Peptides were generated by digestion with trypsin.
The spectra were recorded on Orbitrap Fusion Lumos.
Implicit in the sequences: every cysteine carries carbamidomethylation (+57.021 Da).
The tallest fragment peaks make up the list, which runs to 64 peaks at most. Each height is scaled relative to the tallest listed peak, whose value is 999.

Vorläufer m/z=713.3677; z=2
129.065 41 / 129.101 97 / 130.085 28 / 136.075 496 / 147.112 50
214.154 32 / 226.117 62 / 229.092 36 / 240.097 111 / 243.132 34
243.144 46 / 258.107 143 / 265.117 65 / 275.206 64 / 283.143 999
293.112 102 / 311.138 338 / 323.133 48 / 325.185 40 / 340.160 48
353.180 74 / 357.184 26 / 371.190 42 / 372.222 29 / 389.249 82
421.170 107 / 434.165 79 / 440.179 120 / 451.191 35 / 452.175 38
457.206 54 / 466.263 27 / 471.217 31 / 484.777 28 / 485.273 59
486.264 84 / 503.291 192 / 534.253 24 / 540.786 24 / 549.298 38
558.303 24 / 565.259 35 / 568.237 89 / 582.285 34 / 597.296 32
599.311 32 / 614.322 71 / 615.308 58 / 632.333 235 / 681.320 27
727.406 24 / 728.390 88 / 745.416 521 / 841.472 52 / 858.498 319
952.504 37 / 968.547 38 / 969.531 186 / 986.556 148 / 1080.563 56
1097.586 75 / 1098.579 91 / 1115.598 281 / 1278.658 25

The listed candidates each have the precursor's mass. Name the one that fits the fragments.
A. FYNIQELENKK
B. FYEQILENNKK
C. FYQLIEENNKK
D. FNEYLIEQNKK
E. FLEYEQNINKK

Candidate B. Ion matches (b and y): 7 for A, 15 for B, 9 for C, 4 for D and 4 for E.

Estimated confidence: 0.99
Peak labels: y1-H2O (129.101) | y1-NH3 (130.085) | Y immonium (136.075) | y1 (147.112) | internal NN (229.092) | internal EQ-H2O (240.097) | internal LE (243.132) | internal NK (243.144) | internal EQ (258.107) | internal YE-CO (265.117) | y2 (275.206) | a2 (283.143) | internal YE (293.112) | b2 (311.138) | internal EQI-H2O (353.180) | internal NNK (357.184) | internal EQI (371.190) | y3-NH3 (372.222) | y3 (389.249) | internal YEQ (421.170) | b3 (440.179) | internal LENN (471.217) | y8-H2O++ (484.777) | y8-NH3++ (485.273) | y4-NH3 (486.264) | y4 (503.291) | internal YEQI (534.253) | y9-H2O++ (549.298) | y9++ (558.303) | b4 (568.237) | y5-H2O (614.322) | y5-NH3 (615.308) | y5 (632.333) | b5 (681.320) | y6-H2O (727.406) | y6-NH3 (728.390) | y6 (745.416) | y7-NH3 (841.472) | y7 (858.498) | y8-H2O (968.547) | y8-NH3 (969.531) | y8 (986.556) | y9-H2O (1097.586) | y9-NH3 (1098.579) | y9 (1115.598) | y10 (1278.658)